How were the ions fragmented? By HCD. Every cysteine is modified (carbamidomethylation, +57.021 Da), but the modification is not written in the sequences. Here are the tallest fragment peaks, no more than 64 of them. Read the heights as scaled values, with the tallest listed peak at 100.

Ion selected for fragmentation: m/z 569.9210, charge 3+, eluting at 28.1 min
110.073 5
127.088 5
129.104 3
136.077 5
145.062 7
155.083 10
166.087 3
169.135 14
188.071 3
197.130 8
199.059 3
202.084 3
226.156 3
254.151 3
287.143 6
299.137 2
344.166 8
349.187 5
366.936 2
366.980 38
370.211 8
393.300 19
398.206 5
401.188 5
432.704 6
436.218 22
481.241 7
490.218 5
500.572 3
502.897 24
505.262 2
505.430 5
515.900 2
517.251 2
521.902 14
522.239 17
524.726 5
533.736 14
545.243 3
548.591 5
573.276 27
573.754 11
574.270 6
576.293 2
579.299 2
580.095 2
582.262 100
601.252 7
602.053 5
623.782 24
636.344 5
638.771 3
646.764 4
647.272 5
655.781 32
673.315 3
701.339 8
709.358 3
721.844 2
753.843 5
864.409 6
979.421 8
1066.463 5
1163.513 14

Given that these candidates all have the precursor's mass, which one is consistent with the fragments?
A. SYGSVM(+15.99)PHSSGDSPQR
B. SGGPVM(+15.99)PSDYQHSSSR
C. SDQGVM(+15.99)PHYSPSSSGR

SGGPVM(+15.99)PSDYQHSSSR, choice B.

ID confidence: 99%
Assignments: {"y10^2": 582.26, "y11^2": 655.78, "y5": 573.28, "y13^3": 502.90, "y11-64^2": 623.78, "y4": 436.22, "y14^3 iso1": 522.24, "y10": 1163.51, "y14^3": 521.90, "int(PV-28)": 169.14, "y9^2": 533.74, "y10-17^2": 573.75, "int(GP)": 155.08, "a5": 370.21, "int(PV)": 197.13, "int(PVM(+15.99))": 344.17, "y6": 701.34, "y8": 979.42, "b6-64": 481.24, "b2": 145.06, "y5^2": 287.14, "y7": 864.41, "y7^2": 432.70, "y8^2": 490.22, "int(GPVM(+15.99))": 401.19, "H immonium": 110.07, "y9": 1066.46, "y3": 349.19, "b5": 398.21, "y13^2": 753.84, "parent-64^3": 548.59, "y11-17^2": 647.27, "int(GP-28)": 127.09, "Y immonium": 136.08, "y9-18^2": 524.73, "b3": 202.08, "b6": 545.24, "int(GPV)": 254.15, "y13-64^2": 721.84, "b4": 299.14, "a6": 517.25}